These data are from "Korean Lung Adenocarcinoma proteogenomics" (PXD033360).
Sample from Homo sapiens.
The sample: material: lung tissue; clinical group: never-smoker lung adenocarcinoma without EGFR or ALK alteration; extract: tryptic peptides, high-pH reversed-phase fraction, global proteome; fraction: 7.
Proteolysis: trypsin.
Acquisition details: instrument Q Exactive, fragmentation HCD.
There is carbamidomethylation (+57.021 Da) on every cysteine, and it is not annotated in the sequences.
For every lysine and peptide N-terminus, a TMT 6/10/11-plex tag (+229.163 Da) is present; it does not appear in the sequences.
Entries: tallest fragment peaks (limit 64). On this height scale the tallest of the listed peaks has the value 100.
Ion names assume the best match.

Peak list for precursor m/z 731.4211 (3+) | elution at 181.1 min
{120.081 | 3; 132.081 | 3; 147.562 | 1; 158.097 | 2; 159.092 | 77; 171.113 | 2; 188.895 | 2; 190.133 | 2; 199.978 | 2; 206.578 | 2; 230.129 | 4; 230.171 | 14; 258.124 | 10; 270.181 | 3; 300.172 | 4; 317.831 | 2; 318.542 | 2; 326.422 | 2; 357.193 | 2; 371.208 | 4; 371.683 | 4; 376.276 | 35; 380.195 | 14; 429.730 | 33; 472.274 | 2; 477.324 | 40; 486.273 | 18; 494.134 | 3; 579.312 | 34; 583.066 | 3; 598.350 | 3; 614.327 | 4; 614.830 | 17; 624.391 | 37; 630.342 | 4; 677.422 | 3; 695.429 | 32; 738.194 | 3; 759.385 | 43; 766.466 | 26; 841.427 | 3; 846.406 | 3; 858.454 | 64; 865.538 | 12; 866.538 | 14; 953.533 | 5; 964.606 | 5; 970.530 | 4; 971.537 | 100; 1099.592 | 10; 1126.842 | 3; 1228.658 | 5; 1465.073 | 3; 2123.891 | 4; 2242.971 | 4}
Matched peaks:
y1 +K: 376.276
y2 +T: 477.324
y3 +F: 624.391
y4 +A: 695.429
y5 +A: 766.466
y6 +V: 865.538
y7 +V: 964.606
b4: 630.342
b5 +E: 759.385
b6 +V: 858.454
b7 +L: 971.537
b9 +WA: 1228.658
y4-H2O: 677.422
b6-NH3: 841.427
b7-H2O: 953.533
internal AV: 171.113
internal WA-CO: 230.129
internal WA: 258.124
internal AVV: 270.181
internal LW: 300.172
internal WAV: 357.193
internal LWA: 371.208
F immonium: 120.081
W immonium: 159.092
cleaved tag: 230.171
Proposed peptides:
  ANTNEVLWAVVAAFTK - 99%
Formula: C96[13C]8H164N22[15N]2O27; Calculated monoisotopic mass: 2191.2407 Da; Mass error: +0.4 ppm; Intensity explained: 73%; Bond coverage: 11 of 15; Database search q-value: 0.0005; Residues the ladder does not order: A1-N4, W8-A9